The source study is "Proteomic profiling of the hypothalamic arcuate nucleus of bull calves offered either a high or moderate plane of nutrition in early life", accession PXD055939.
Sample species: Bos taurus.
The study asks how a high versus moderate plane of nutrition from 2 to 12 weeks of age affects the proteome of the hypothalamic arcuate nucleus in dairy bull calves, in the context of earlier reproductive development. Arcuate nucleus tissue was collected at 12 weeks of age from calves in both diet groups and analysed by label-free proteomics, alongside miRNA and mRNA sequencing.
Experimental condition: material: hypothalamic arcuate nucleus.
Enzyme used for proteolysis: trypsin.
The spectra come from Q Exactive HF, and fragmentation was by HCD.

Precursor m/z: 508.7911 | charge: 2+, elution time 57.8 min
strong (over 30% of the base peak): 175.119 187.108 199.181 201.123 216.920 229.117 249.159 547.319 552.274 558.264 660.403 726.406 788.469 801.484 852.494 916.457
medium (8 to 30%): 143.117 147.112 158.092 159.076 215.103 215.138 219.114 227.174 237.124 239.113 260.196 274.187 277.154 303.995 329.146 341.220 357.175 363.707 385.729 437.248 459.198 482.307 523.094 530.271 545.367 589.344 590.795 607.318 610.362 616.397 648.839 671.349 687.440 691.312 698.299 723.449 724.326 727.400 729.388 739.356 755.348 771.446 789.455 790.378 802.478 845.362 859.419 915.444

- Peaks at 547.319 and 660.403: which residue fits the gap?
  For a gap of 113.084, the match is leucine or isoleucine (L/I), with residue mass 113.084.

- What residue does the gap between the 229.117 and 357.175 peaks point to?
  The spacing of 128.058 matches glutamine (Q), whose residue mass is 128.059.

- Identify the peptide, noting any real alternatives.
  DLQLGTTLR 99%

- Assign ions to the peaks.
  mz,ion
175.119,y1
547.319,y5
660.403,y6
788.469,y7
229.117,b2
357.175,b3
729.388,b7
158.092,y1-NH3
771.446,y7-NH3
385.729,y7-H2O++
201.123,a2

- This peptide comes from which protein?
  Ubiquitin carboxyl-terminal hydrolase 8 (USP8, Q0IIM6), residues 267 to 275.

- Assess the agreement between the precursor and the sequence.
  Referenced to the computed m/z of 508.7904, the error is +1.4 ppm.